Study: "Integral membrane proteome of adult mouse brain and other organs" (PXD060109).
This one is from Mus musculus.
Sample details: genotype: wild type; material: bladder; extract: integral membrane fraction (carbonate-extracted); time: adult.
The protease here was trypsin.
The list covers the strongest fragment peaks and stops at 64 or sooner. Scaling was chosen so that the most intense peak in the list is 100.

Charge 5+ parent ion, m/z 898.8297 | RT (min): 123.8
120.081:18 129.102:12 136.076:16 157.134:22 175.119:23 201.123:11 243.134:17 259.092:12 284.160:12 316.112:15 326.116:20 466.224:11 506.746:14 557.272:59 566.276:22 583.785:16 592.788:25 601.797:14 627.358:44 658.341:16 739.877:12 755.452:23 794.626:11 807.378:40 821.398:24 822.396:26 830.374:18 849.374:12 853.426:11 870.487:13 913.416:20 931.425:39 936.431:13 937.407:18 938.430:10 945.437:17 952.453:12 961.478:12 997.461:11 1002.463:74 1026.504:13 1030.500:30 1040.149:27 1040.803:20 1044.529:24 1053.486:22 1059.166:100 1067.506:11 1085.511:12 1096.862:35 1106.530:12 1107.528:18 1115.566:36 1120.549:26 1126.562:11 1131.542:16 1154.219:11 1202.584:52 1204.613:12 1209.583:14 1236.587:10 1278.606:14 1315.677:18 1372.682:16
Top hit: ALC(cam)DRDVTVTAIGIGDMFHETHESENLYSIAC(pam)DKPQQVR (good)
Mods: carbamidomethylation on C3 and propionamide on C32 | Monoisotopic mass: 4489.1101 Da | Precursor mass error: +0.5 ppm | Bonds covered: 19 of 38 | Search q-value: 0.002 | Measured neutral mass: 4489.112 Da
Ions assigned:
120.081 18 imm. F
129.102 12 unknown
136.076 16 imm. Y
157.134 22 a2
175.119 23 y1
201.123 11 internal VT
243.134 17 unknown
259.092 12 unknown
284.160 12 unknown
316.112 15 unknown
326.116 20 unknown
466.224 11 b8 2+
506.746 14 b9-H2O 2+
557.272 59 b10-H2O 2+
566.276 22 b10 2+
583.785 16 unknown
592.788 25 b11-H2O 2+
601.797 14 b11 2+
627.358 44 y5
658.341 16 b12 2+
739.877 12 y12 2+
755.452 23 y6
794.626 11 unknown
807.378 40 unknown
821.398 24 unknown
822.396 26 unknown
830.374 18 b7
849.374 12 unknown
853.426 11 y14 2+
870.487 13 y7
913.416 20 b8-H2O
931.425 39 b8
936.431 13 unknown
937.407 18 unknown
938.430 10 unknown
945.437 17 unknown
952.453 12 y16-H2O 2+
961.478 12 y16 2+
997.461 11 unknown
1002.463 74 y25 3+
1026.504 13 y8-H2O
1030.500 30 b9
1040.149 27 y26 3+
1040.803 20 unknown
1044.529 24 y8
1053.486 22 unknown
1059.166 100 b28 3+
1067.506 11 unknown
1085.511 12 y18-H2O 2+
1096.862 35 y28 3+
1106.530 12 unknown
1107.528 18 unknown
1115.566 36 y9
1120.549 26 y29 3+
1126.562 11 unknown
1131.542 16 b10
1154.219 11 y30 3+
1202.584 52 b11
1204.613 12 unknown
1209.583 14 y20 2+
1236.587 10 unknown
1278.606 14 unknown
1315.677 18 b12
1372.682 16 b13